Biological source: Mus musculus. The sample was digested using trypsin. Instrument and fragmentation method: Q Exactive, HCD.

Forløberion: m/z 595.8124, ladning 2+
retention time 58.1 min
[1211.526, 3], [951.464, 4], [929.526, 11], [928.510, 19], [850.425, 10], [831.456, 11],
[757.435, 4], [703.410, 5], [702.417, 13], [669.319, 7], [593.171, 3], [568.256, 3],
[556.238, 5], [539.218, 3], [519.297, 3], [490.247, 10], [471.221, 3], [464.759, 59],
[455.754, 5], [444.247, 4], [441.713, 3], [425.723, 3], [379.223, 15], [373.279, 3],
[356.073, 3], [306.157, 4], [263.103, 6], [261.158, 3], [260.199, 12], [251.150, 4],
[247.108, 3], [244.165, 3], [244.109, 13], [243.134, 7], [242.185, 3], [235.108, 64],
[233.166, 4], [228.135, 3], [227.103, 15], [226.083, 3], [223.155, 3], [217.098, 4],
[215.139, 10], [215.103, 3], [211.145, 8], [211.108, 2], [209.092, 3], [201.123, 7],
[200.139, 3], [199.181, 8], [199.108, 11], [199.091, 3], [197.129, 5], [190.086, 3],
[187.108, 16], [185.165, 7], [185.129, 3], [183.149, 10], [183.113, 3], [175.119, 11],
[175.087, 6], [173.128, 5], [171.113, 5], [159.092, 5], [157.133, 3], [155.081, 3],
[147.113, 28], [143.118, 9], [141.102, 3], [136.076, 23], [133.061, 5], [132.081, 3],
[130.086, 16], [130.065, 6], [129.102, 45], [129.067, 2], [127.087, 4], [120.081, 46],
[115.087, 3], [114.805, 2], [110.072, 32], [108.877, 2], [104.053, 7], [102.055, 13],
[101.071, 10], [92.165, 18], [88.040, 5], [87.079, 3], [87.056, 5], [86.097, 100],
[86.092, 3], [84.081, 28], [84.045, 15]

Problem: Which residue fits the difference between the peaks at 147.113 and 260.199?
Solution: For a gap of 113.086, the match is leucine or isoleucine (L/I), with residue mass 113.084.

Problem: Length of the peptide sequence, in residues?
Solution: It has 10 residues.

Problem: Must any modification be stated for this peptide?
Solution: No modification to report.

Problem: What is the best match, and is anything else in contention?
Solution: DFPETNNILK
Reliability: 99%
Other candidates: nothing close

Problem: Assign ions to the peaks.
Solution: 147.113 -> y1, 260.199 -> y2, 373.279 -> y3, 702.417 -> y6, 831.456 -> y7, 928.510 -> y8, 464.759 -> y8(2+), 263.103 -> b2, 129.102 -> y1-H2O, 130.086 -> y1-NH3, 242.185 -> y2-H2O, 455.754 -> y8-H2O(2+), 88.040 -> a1, 235.108 -> a2, 199.108 -> int(PE-CO), 200.139 -> int(NI-CO), 209.092 -> int(PE-H2O), 227.103 -> int(PE), 228.135 -> int(NI), 556.238 -> int(PETNN), 669.319 -> int(PETNNI), 84.045 -> E-H2O immonium, 84.081 -> K-NH3 immonium, 86.097 -> L/I immonium, 87.056 -> N immonium, 102.055 -> E immonium, 120.081 -> F immonium

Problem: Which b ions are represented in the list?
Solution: b2.

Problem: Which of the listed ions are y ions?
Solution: y1, y2, y3, y6, y7 and y8.